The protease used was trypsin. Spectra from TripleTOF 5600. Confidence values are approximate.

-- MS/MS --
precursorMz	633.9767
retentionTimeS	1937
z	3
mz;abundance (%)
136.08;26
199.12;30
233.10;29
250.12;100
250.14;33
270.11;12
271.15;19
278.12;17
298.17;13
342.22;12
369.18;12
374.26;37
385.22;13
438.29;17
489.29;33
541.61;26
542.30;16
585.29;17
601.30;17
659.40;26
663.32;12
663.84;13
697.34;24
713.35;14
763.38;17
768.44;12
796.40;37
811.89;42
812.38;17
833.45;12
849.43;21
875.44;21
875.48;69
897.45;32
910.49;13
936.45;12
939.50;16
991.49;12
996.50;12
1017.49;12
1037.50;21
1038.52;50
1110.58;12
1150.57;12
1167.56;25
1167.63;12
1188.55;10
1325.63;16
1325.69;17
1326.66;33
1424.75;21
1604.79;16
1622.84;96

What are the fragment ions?
250.12 (a2), 278.12 (b2), 374.26 (y3), 385.22 (internal PTVS), 489.29 (y4), 541.61 (y15^3+), 585.29 (internal PTVSAE), 659.40 (y6), 663.32 (y12^2+), 763.38 (y14^2+), 811.89 (y15^2+), 875.44 (y8), 1038.52 (y9), 1150.57 (y10-NH3), 1167.56 (y10), 1325.63 (y12), 1424.75 (y13), 1604.79 (y15-H2O), 1622.84 (y15)

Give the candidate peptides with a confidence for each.
NYPTVSAEYSEAVDKAR
Conf.: very high
Other candidates: none close